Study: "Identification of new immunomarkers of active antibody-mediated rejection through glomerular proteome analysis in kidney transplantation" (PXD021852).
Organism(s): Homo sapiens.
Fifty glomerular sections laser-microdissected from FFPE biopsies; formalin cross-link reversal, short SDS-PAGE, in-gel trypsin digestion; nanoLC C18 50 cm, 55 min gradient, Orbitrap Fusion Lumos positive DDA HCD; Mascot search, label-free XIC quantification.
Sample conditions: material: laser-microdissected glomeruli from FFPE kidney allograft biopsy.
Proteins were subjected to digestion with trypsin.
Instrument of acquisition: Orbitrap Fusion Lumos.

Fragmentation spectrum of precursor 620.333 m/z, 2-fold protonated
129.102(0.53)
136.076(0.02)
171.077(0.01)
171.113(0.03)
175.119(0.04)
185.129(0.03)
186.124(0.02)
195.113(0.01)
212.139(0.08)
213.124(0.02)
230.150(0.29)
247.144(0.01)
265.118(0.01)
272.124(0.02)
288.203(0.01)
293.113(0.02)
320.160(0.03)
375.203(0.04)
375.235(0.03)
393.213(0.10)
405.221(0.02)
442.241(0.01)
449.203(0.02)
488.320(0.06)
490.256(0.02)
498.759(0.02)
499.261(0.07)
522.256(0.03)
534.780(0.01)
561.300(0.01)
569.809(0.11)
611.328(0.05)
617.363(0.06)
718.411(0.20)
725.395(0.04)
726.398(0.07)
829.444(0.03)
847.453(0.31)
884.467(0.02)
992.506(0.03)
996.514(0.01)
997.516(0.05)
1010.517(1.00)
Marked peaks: 175.119 (y1), 288.203 (y2), 375.235 (y3), 488.320 (y4), 617.363 (y5), 718.411 (y6), 847.453 (y7), 1010.517 (y8), 569.809 (y9^2), 230.150 (b2), 393.213 (b3), 522.256 (b4), 829.444 (y7-H2O), 992.506 (y8-H2O), 561.300 (y9-NH3^2), 212.139 (b2-H2O), 213.124 (b2-NH3), 375.203 (b3-H2O), 611.328 (precursor-H2O^2), 265.118 (int YE-CO), 293.113 (int YE), 136.076 (immonium Y)
Likeliest peptide: TKYETELSLR
Confidence: 99%
Chemical formula: C54H90N14O19
Bonds covered: 9 of 9
Order taken from the database: none